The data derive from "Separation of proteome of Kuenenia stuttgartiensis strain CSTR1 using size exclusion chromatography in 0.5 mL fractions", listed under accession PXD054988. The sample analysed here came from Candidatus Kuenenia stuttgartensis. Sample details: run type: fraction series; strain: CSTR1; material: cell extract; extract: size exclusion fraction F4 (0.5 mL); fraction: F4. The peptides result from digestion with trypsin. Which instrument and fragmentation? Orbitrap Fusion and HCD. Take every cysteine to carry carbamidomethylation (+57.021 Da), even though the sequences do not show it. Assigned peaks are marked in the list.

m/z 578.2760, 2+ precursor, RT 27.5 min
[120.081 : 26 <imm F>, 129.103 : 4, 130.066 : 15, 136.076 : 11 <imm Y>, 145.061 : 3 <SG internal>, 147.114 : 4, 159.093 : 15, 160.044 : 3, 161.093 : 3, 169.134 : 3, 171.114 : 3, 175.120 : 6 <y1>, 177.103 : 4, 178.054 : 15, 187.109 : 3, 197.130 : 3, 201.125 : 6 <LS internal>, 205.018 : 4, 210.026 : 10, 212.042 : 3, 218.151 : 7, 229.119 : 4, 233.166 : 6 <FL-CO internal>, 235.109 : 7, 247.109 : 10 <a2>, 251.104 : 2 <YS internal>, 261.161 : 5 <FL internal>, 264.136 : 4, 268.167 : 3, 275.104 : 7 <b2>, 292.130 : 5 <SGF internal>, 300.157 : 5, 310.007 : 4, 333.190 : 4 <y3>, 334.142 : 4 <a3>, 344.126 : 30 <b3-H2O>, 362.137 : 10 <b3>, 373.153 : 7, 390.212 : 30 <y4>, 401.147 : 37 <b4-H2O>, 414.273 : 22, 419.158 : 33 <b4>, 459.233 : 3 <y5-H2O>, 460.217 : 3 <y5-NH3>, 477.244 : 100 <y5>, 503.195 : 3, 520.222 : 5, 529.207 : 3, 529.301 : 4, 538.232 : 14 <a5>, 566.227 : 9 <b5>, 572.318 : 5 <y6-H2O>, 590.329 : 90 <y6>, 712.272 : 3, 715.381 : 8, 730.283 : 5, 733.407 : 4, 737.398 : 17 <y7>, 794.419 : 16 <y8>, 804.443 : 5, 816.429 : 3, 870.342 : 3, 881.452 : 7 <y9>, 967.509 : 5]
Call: [Gln->pyro-Glu]-QYSGFLSGGTR
Match confidence: 99%
Modifications: cyclisation to pyroglutamate on the N-terminus
Precursor mass error: +1.6 ppm
Share of listed intensity explained: 71%
Species: Kuenenia stuttgartiensis
Residues the ladder does not order: Q1-Y2, G9-T10